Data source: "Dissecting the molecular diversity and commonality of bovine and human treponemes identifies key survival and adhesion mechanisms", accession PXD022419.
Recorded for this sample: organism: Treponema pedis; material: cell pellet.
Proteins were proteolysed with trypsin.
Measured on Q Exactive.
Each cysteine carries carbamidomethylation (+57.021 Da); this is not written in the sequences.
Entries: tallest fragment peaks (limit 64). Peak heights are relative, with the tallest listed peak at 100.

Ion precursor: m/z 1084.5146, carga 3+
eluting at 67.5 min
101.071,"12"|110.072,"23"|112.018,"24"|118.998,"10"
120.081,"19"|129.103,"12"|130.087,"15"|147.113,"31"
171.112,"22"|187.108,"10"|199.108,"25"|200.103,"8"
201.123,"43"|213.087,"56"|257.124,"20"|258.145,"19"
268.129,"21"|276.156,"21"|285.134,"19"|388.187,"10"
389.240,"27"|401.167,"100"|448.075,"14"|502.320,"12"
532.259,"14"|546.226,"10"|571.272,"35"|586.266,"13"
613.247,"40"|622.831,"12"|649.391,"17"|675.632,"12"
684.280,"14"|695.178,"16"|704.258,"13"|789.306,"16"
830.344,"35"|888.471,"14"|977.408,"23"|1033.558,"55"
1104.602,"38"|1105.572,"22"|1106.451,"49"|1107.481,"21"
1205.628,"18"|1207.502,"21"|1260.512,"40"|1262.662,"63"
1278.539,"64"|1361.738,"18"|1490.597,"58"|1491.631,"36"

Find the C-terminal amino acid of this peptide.
Lysine (K)

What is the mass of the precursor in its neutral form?
3250.522 Da, i.e. (m/z − 1.00728) × 3.

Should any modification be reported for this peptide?
None to report.

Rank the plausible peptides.
DLGMEFHFETAPDPTSDVGTAGAQQFILEK, very strong, 99%

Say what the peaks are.
* 401.167 = DPTS internal
* 1278.539 = b11
* 1262.662 = y12
* 1490.597 = b13
* 213.087 = PD internal
* 1033.558 = y9
* 1106.451 = b9
* 201.123 = a2
* 613.247 = PDPTSD internal
* 1260.512 = b11-H2O
* 1104.602 = y10
* 830.344 = b7
* 147.113 = y1
* 389.240 = y3
* 199.108 = PT internal
* 110.072 = imm H
* 977.408 = b8
* 171.112 = LG internal
* 276.156 = y2
* 1207.502 = b10
* 268.129 = b3-H2O
* 257.124 = QQ internal
* 258.145 = a3
* 285.134 = FH internal
* 120.081 = imm F
* 1205.628 = y11
* 1361.738 = y13
* 649.391 = y5
* 130.087 = y1-NH3
* 888.471 = y7-NH3
* 502.320 = y4
* 129.103 = y1-H2O
* 101.071 = imm Q
* 622.831 = y12-H2O++
* 546.226 = b5
* 200.103 = AQ internal

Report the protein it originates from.
Lipoprotein (TPE_2481, S6A1W7, Treponema pedis), residues 202 to 231.

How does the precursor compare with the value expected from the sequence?
Calculated m/z 1084.5116 implies an error of +2.8 ppm.

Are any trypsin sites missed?
It has none.

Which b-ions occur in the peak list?
b5, b7, b8, b9, b10, b11 and b13.